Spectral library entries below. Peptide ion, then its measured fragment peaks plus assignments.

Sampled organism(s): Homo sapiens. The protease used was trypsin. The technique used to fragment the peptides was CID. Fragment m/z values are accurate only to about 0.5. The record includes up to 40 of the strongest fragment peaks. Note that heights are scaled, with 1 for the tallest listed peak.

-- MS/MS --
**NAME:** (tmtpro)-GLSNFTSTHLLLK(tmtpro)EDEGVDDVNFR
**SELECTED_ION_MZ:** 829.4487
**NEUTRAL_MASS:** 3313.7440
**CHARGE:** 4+
756.2/1.00 b15^3,
977.4/0.77 y14^2,
1052.8/0.71,
1033.9/0.60 y15^2,
674.9/0.52 b13^3,
682.3/0.48 b10^2,
920.8/0.47 y13^2,
928.0/0.44,
799.4/0.44,
717.8/0.42 b14^3,
1053.9/0.41,
625.7/0.41 b9^2,
738.7/0.40 b11^2,
1054.8/0.39,
864.7/0.39,
1034.8/0.34,
795.4/0.30 b12^2,
889.7/0.29,
798.2/0.29 y18^3,
978.2/0.29,
921.6/0.27,
922.5/0.24,
535.4/0.22 y4,
739.6/0.20,
651.6/0.19,
735.6/0.19,
683.1/0.19,
1050.5/0.19 y9,
851.5/0.18,
1103.3/0.18,
650.5/0.18 y5,
611.6/0.18,
805.7/0.18,
1086.7/0.18,
616.6/0.18,
1102.5/0.18 y16^2,
676.4/0.16 b4,
1051.6/0.16 y9 iso1,
729.0/0.15,
1159.8/0.15
Certainty: 99%